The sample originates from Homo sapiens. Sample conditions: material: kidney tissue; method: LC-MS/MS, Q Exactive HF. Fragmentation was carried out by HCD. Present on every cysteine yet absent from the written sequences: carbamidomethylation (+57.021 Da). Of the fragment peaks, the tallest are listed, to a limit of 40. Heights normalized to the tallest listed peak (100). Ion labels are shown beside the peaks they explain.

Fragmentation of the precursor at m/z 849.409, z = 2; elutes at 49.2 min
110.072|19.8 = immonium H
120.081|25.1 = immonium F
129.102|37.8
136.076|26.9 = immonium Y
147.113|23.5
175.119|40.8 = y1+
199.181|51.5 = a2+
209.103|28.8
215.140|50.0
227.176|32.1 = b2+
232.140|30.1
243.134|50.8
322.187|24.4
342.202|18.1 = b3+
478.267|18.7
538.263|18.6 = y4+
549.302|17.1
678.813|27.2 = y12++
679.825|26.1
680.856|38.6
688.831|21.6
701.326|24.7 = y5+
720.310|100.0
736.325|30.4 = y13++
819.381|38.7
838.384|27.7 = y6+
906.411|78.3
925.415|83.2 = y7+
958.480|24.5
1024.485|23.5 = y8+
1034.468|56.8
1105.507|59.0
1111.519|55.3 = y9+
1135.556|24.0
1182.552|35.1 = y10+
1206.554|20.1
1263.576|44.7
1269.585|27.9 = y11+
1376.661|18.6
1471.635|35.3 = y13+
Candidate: LLDSSASVSHYEFSR (prob. 99%)
Modifications: none
Chemical formula: C74H112N20O26
Share of listed intensity explained: 42%
Bonds covered: 11 of 14
Protein match: von Willebrand factor A domain-containing protein 1 (VWA1, Q6PCB0)
Residues: 38-52
Neutral mass: 1696.803 Da
Order taken from the database: E12-S14